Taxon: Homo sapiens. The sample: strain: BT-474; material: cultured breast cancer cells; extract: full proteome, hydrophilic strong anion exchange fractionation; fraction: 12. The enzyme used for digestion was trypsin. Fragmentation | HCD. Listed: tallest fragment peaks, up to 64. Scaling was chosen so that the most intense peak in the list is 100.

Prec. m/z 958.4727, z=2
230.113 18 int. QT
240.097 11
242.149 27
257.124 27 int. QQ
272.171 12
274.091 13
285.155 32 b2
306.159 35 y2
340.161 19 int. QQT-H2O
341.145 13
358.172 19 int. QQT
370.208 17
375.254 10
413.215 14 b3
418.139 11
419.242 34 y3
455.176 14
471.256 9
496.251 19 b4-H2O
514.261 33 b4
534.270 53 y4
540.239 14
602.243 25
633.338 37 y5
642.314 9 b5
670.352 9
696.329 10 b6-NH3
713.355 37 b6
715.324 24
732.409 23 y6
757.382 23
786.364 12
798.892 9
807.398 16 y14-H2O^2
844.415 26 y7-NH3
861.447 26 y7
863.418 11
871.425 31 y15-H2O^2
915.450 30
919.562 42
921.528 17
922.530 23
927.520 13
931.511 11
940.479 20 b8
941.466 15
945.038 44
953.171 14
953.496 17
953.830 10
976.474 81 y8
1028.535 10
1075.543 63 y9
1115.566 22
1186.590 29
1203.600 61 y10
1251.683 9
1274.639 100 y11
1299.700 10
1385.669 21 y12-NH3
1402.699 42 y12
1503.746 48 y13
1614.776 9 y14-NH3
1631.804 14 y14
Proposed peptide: (+43.01)-LQQTQAQVDEVVDIMR - strong
Modified residues: carbamylation on the N-terminus
Precursor error: -8.4 ppm
Share of listed intensity explained: 63%
Source protein: Vesicle-associated membrane protein 2 (VAMP2, P63027)
Organism: Homo sapiens
Measured neutral mass: 1914.931 Da
Residues the ladder does not order: L1-Q2, M15-R16